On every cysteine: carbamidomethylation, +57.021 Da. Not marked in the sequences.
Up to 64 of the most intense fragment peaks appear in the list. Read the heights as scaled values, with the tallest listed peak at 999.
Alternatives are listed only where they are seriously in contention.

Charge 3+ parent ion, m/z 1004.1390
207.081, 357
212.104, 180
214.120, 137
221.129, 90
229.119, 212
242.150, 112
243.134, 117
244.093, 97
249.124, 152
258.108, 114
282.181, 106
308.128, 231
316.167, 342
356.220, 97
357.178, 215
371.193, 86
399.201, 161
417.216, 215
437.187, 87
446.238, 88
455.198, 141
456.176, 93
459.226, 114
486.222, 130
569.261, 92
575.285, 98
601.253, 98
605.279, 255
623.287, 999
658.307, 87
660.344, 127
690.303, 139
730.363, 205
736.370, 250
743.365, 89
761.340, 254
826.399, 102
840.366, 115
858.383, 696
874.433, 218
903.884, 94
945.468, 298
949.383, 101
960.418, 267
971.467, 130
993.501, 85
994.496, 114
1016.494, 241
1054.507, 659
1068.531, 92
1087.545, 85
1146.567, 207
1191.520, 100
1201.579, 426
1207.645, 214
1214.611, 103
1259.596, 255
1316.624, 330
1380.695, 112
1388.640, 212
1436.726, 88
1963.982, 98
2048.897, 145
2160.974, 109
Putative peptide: DLQEDKEPVFDSCDQLEILLPAFTGM, very high, 99%
PTMs: only the fixed ones
Mass error: -1.2 ppm
Share of listed intensity explained: 57%
Bond coverage: 15 of 25
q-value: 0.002
Protein match: Argininosuccinate lyase (argH, A0ABY3ZA43)
Residues: 328-353
Taxon: Streptomyces rimosus
Neutral mass: 3009.395 Da
Order not fixed by the main ion series: D1-L2, K6-E7, P8-V9, D11-Q15, P21-A22, G25-M26
Interpreted peaks: y6 (623.287), b7 (858.383), b9 (1054.507), b10 (1201.579), y2 (207.081), PAF internal (316.167), b16^2 (960.418), y6-H2O (605.279), y7 (736.370), y3 (308.128), b3 (357.178), PAFT internal (417.216), b2 (229.119), FT internal (249.124), b17 (2048.897), y4 (455.198), b4 (486.222), LE internal (243.134), QE internal (258.108), PVFD internal (459.226), LQ internal (242.150), LPA internal (282.181), b5 (601.253), LEI internal (356.220), DQ internal (244.093), b15^2 (903.884), FT-CO internal (221.129), y4-H2O (437.187), LQE internal (371.193)

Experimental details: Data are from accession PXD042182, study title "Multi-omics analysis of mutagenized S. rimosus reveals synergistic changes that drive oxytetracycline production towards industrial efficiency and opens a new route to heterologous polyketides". In terms of species, the sample is from Streptomyces rimosus subsp. rimosus. Experimental condition: material: cells. The peptides result from digestion with trypsin. The mass spectrometer was Q Exactive HF. The software merged each recognised isotope cluster into one peak at charge 1.